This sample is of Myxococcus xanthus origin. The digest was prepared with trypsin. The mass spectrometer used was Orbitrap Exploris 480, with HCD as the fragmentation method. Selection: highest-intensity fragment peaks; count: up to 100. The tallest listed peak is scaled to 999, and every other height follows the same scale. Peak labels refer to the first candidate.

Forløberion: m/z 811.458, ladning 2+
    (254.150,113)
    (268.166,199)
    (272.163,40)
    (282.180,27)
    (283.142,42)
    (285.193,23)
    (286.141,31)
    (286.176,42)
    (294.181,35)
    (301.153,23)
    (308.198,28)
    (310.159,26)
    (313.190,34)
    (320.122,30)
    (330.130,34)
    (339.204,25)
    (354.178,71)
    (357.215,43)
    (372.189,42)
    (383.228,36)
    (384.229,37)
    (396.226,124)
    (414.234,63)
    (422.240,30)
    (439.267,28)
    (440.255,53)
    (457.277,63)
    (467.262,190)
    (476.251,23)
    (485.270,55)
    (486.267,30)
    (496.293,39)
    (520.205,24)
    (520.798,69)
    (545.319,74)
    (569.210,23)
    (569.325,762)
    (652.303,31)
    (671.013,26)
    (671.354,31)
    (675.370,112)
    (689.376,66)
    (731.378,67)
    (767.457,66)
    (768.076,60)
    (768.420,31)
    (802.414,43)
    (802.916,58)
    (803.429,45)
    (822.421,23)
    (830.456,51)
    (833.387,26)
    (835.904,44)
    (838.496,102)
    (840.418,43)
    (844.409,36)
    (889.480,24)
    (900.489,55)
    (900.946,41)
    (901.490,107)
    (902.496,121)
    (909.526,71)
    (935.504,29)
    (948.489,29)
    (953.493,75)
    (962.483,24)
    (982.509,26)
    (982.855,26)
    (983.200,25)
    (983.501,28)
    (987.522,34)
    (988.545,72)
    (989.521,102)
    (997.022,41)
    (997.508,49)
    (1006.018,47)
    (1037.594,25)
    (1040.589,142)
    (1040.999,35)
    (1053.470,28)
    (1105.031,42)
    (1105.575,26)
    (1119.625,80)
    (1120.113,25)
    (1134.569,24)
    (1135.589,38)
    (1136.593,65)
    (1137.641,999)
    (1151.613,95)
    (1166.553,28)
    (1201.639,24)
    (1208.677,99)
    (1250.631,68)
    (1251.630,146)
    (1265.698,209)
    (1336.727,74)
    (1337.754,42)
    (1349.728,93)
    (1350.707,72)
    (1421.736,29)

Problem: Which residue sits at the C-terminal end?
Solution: Arginine, written R.

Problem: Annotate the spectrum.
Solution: 545.319 (y4) | 731.378 (y6 +AD) | 830.456 (y7 +V) | 1040.589 (y9 +PL) | 520.798 (y9++) | 1137.641 (y10 +P) | 569.325 (y10++) | 1208.677 (y11 +A) | 1265.698 (y12 +G) | 1336.727 (y13 +A) | 286.176 (b3 +ATL) | 357.215 (b4 +A) | 414.234 (b5 +G) | 485.270 (b6 +A) | 1119.625 (y10-H2O) | 268.166 (b3-H2O) | 339.204 (b4-H2O) | 396.226 (b5-H2O) | 467.262 (b6-H2O) | 457.277 (a6) | 286.141 (internal-VAD) | 308.198 (internal-PPL) | 313.190 (internal-LAGA)

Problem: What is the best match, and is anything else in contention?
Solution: ATLAGAPPLVADAIWR
Certainty: 99%
Other candidates: n/a